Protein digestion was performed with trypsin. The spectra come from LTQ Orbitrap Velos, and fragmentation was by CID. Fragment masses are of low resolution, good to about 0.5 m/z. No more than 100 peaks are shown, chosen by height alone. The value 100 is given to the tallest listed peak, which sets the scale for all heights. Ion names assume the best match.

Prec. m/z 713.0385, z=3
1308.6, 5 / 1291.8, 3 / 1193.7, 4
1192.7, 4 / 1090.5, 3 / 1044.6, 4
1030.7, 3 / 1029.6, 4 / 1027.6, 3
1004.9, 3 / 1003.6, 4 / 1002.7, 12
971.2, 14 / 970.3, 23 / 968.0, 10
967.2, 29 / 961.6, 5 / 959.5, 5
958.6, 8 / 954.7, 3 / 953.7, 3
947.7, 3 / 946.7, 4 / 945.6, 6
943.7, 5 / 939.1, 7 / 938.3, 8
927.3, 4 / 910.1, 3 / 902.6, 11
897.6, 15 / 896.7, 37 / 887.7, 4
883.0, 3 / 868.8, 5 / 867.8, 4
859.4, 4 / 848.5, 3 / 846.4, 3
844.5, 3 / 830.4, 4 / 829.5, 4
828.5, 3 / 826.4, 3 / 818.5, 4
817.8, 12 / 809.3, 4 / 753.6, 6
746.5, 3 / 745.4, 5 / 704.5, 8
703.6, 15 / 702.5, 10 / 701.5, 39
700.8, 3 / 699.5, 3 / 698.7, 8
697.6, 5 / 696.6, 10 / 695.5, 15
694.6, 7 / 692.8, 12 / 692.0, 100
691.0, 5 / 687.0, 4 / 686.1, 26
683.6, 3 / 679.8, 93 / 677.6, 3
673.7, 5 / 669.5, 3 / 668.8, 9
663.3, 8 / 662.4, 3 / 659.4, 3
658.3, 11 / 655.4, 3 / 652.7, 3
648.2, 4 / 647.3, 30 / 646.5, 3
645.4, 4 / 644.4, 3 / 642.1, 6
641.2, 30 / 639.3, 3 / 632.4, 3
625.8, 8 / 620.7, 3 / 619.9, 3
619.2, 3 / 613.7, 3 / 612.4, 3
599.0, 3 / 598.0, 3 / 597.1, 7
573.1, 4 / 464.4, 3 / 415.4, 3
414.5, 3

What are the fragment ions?
701.5 y7+ | 1029.6 y10+ +AEK | 1192.7 y11+ +Y | 817.8 y15++ | 896.7 y17++ +GT | 970.3 y18++ +M(+15.99) | 647.3 y18+++ | 679.8 y19+++ +P | 745.4 b7+ | 846.4 b8+ +T | 945.6 b9+ +V | 1308.6 b12+ +YAE | 641.2 y18-H2O+++ | 702.5 y7+ M+1 | 746.5 b7+ M+1 | 946.7 b9+ M+1 | 1030.7 y10+ M+1 | 1193.7 y11+ M+1

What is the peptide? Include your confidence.
- TPM(+15.99)GTQITVYAEKPGMVIGK	confident, 99%

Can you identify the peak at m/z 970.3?
The signal at m/z 970.3 corresponds to y18++, namely the last 18 residues (MGTQITVYAEKPGMVIGK), charge 2+.

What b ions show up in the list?
b7, b8, b9 and b12.